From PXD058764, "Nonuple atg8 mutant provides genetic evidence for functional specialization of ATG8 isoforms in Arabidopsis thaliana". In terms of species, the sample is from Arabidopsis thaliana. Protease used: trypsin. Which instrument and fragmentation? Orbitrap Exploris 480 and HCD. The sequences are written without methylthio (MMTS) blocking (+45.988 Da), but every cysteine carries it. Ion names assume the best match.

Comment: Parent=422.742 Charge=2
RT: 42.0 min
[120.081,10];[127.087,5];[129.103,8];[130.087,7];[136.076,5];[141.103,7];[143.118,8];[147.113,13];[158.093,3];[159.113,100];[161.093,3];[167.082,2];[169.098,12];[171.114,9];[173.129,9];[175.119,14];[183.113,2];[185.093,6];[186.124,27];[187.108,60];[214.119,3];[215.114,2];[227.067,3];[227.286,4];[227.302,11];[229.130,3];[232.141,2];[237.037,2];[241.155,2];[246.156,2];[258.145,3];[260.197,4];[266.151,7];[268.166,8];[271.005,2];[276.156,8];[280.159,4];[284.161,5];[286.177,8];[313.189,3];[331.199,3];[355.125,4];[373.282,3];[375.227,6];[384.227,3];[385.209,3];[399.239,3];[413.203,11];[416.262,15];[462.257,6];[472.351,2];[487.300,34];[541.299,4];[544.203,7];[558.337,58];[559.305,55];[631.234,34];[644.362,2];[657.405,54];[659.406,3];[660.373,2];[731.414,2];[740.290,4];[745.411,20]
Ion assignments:
129.103  y1-H2O
130.087  y1-NH3
147.113  y1
159.113  a2
167.082  int(PS-H2O)
169.098  b2-H2O
185.093  int(PS)
187.108  b2
258.145  y2-H2O
266.151  int(SVP-H2O)
268.166  b3-H2O
276.156  y2
280.159  y5²⁺
284.161  int(SVP)
286.177  b3
375.227  y3
413.203  int(PSVE)
462.257  y4
541.299  y5-H2O
559.305  y5
745.411  y7
Suggested sequence: VSVPSVEK [99%]
Explained intensity: 48% | Stretches of unproven order: none